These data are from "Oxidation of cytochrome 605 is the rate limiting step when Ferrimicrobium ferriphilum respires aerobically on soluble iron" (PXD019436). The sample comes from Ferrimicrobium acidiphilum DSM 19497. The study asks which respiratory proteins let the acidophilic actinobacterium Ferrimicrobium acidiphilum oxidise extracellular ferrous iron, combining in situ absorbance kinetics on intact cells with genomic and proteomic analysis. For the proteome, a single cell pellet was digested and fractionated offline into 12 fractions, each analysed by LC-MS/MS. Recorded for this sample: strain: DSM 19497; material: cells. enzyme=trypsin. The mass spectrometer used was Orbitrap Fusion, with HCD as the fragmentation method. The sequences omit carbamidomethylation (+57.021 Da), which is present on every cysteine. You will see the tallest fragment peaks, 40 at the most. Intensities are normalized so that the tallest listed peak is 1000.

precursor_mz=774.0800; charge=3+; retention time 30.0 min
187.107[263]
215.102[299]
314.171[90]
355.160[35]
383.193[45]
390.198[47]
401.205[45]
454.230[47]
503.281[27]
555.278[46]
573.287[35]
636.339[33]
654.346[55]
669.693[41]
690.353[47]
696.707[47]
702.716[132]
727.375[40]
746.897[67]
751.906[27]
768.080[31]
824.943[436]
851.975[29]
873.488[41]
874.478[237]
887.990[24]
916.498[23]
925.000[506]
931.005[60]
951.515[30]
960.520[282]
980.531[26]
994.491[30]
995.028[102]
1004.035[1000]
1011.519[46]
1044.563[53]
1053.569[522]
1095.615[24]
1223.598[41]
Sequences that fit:
* DVVSATVVGLRPDQGVSHLKDQ (confident)
Error: -0.0 ppm
Intensity explained: 93%
Taxon: Ferrimicrobium acidiphilum
Fragment assignments: 187.107 = a2, 215.102 = b2, 314.171 = b3, 383.193 = b4-H2O, 390.198 = y3, 401.205 = b4, 454.230 = b5-H2O, 503.281 = y4, 555.278 = b6-H2O, 573.287 = b6, 654.346 = b7-H2O, 669.693 = y19^3, 690.353 = y12^2, 702.716 = y20^3, 727.375 = y6, 746.897 = y13^2, 768.080 = parent-H2O^3, 824.943 = y15^2, 874.478 = y16^2, 925.000 = y17^2, 951.515 = y18-H2O^2, 960.520 = y18^2, 994.491 = y9-NH3, 995.028 = y19-H2O^2, 1004.035 = y19^2, 1011.519 = y9, 1044.563 = y20-H2O^2, 1053.569 = y20^2, 1223.598 = y11